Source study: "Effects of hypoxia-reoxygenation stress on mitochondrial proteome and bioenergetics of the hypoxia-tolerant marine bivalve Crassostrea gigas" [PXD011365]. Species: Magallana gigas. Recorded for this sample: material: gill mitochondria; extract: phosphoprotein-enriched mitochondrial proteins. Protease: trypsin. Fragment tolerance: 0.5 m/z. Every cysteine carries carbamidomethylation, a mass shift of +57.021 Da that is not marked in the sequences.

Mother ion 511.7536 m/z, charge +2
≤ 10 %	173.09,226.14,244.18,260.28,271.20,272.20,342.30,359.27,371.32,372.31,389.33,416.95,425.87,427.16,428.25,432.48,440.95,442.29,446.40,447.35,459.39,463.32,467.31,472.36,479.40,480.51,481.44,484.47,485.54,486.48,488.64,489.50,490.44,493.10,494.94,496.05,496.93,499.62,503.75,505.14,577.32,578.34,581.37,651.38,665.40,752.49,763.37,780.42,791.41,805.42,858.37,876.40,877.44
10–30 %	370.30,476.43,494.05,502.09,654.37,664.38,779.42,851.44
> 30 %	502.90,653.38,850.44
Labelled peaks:
260.28  y2
389.33  y3
490.44  y4
577.32  y5
664.38  y6
779.42  y7
850.44  y8
476.43  y9++
173.09  b2
244.18  b3
359.27  b4
763.37  b8
876.40  b9
372.31  y3-NH3
472.36  y4-H2O
226.14  b3-H2O
428.25  b5-H2O
858.37  b9-H2O
502.90  precursor-H2O++
578.34  y5 isotope
665.40  y6 isotope
780.42  y7 isotope
851.44  y8 isotope
877.44  b9 isotope
Top candidate: ATADSSTELK, 99%
Mods: none
Bond coverage: 9 of 9
Order not fixed by the main ion series: none